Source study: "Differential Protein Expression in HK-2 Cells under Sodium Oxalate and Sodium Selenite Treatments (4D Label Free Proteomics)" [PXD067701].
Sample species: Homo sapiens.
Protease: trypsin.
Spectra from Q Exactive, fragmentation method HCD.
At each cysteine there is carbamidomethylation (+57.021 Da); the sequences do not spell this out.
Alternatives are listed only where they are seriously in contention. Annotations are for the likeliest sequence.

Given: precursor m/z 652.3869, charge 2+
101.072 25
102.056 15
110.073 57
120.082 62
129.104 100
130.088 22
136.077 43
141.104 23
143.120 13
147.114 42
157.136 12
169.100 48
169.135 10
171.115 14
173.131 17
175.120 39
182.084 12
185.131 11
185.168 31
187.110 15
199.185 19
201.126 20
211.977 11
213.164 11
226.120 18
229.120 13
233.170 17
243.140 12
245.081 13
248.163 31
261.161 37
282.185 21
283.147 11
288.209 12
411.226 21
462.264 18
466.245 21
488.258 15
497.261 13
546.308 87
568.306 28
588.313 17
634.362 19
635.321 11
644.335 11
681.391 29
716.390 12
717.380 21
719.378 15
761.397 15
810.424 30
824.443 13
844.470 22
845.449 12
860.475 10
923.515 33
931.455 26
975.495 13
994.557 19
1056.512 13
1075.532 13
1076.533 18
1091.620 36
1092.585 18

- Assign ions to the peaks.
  {"y1": 175.120, "y4": 497.261, "y5": 568.306, "y6": 681.391, "y7": 810.424, "y8": 923.515, "y8^2": 462.264, "y9": 994.557, "y10": 1091.620, "y10^2": 546.308, "b2": 213.164, "a2": 185.168, "int(PAL)": 282.185, "immonium E": 102.056, "immonium H": 110.073}

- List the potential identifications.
  IVPALEIANAHR, probability 99%